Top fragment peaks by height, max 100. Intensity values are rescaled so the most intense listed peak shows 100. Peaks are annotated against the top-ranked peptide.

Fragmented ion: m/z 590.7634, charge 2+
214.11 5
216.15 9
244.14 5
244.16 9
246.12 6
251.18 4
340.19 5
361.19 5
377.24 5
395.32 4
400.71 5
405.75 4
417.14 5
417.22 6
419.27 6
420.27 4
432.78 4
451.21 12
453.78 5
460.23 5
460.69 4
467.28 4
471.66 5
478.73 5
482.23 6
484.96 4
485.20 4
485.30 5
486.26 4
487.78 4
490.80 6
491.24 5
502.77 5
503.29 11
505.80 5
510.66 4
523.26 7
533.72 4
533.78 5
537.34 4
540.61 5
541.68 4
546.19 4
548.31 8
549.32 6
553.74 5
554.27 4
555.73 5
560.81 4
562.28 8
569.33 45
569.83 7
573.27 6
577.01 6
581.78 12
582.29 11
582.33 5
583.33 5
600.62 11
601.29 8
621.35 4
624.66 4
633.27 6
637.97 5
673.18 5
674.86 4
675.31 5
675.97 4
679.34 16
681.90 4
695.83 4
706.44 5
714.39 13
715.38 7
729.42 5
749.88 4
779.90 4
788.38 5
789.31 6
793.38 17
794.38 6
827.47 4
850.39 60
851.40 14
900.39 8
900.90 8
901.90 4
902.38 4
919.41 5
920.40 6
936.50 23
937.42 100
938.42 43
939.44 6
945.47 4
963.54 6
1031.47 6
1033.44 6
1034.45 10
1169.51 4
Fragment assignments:
a2	216.15
b2	244.16
y3	419.27
b5-NH3	485.20
y4	548.31
y9^2	562.28
prec-H2O^2	581.78
b6	633.27
y5	679.34
y6	793.38
y6+i	794.38
y7	850.39
y7+i	851.40
b8-H2O	900.39
y8-H2O	919.41
y8-NH3	920.40
y8	937.42
y8+i	938.42
b9	1031.47
Sequence: GWSGNMERIM, 99%
PTMs: none | Formula: C49H77N15O15S2 | Theoretical neutral mass: 1179.5165 Da | Precursor error: -3.6 ppm | Share of listed intensity explained: 41% | Cleavages seen: 8 of 9 | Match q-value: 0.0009 | Measured neutral mass: 1179.512 Da | Specificity: one end was not made by the enzyme | Order not fixed by the main ion series: R8-I9

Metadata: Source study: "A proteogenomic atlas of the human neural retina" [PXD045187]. Biological source: Homo sapiens. Retina homogenised, reduced/alkylated, in-solution digestion with trypsin, chymotrypsin or LysC+AspN; Evosep One C18 (30 samples/day), timsTOF Pro 2, positive mode dda-PASEF. Sample details: material: neural retina; clinical group: healthy (no visual impairment). Proteins were proteolysed with chymotrypsin. The mass spectrometer used for acquisition was timsTOF Pro 2. Fragments were measured at unit resolution, so match them within 0.5 m/z.